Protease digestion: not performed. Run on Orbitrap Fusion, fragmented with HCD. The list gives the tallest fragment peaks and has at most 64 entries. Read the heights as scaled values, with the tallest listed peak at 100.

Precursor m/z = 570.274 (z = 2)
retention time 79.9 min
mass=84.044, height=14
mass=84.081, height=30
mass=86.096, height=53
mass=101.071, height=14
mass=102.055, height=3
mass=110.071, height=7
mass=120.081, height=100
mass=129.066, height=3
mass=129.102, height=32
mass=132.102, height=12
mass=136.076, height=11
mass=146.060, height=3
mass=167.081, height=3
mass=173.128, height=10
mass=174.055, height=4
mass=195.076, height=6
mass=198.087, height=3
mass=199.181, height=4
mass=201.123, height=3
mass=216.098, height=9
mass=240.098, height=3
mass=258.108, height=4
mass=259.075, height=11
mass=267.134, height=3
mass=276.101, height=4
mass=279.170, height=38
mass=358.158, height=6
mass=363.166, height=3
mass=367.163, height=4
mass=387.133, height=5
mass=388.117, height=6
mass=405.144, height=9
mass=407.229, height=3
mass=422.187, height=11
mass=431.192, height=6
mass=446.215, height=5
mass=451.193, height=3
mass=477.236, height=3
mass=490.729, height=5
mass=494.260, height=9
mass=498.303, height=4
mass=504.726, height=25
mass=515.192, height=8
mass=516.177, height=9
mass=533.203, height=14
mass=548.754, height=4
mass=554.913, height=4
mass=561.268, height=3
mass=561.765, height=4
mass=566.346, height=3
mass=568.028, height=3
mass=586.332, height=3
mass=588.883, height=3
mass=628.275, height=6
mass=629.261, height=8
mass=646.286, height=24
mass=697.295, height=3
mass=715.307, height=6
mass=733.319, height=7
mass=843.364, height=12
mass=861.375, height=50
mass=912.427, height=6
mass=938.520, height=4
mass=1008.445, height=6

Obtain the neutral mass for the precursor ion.
Neutral mass: 1138.533 Da; formula: (m/z − 1.00728) × 2.

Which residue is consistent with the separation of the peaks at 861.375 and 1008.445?
Spacing 147.070 -> phenylalanine (F), residue mass 147.068.

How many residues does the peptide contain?
Peptide length = 9 residues.

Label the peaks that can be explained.
84.04 E-H2O immonium | 86.10 L/I immonium | 101.07 a1 | 102.06 E immonium | 120.08 F immonium | 132.10 y1 | 173.13 internal IS-CO | 198.09 internal SQ-H2O | 201.12 internal IS | 216.10 internal SQ | 240.10 internal EQ-H2O | 258.11 internal EQ | 259.08 b2-NH3 | 276.10 b2 | 279.17 y2 | 363.17 internal SQF | 387.13 b3-H2O | 388.12 b3-NH3 | 405.14 b3 | 407.23 y3 | 477.24 y4-NH3 | 494.26 y4 | 515.19 b4-H2O | 516.18 b4-NH3 | 533.20 b4 | 561.27 p-H2O^2+ | 561.77 p-NH3^2+ | 628.28 b5-H2O | 629.26 b5-NH3 | 646.29 b5 | 715.31 b6-H2O | 733.32 b6 | 843.36 b7-H2O | 861.38 b7 | 1008.45 b8

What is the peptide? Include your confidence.
1) QM(+15.99)EQISQFL (0.99)

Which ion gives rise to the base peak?
That peak, m/z 120.081, is F immonium: the immonium ion of phenylalanine.

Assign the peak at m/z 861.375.
m/z 861.375 is b7: the first 7 residues (QMEQISQ), charge 1+.

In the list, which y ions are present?
y1, y2, y3 and y4.